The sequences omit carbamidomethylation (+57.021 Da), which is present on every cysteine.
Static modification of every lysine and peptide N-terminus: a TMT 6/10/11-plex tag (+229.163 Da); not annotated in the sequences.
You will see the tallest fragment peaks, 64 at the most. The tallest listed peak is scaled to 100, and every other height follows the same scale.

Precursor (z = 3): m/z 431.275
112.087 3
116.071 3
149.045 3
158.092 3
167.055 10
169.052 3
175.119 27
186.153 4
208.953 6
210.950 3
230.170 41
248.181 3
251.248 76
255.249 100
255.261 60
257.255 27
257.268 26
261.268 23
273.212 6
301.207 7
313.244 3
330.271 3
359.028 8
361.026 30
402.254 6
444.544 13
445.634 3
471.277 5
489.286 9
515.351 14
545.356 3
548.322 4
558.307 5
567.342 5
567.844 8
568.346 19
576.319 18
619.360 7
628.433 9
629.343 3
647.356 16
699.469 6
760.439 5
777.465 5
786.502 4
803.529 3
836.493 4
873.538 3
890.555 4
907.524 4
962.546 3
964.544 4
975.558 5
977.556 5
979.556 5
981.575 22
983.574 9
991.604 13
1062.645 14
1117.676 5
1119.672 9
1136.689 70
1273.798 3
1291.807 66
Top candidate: ATSSALKR (confidence 0.99)
Calculated monoisotopic mass: 1290.8025 Da
Bonds covered: 7 of 7
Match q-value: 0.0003
Neutral mass: 1290.803 Da
Order not fixed by the main ion series: none
Fragment annotation:
* 1291.807 = p
* 230.170 = whole tag
* 175.119 = y1
* 576.319 = b4
* 647.356 = b5
* 515.351 = y2-NH3
* 991.604 = y7
* 489.286 = b3
* 628.433 = y3-NH3
* 301.207 = b1
* 619.360 = a5
* 402.254 = b2
* 699.469 = y4-NH3
* 273.212 = a1
* 558.307 = b4-H2O
* 760.439 = b6
* 471.277 = b3-H2O
* 890.555 = y6
* 786.502 = y5-NH3
* 548.322 = a4
* 158.092 = y1-NH3
* 873.538 = y6-NH3
* 803.529 = y5
* 112.087 = imm(R-NH3)
* 629.343 = b5-H2O

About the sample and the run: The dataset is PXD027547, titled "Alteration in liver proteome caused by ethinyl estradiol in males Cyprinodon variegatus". The origin of the sample is Cyprinodon variegatus. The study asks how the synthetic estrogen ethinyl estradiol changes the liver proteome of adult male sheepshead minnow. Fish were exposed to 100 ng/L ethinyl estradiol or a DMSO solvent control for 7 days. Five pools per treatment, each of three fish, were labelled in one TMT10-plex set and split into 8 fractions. Conditions of this sample: run type: fraction series; material: liver; sex: male; TMT mix: 5 ethinyl estradiol 100 ng/L pools and 5 solvent control (DMSO) pools; time: 7 days exposure. Protease for the digest: trypsin. The data come from LTQ Orbitrap Elite.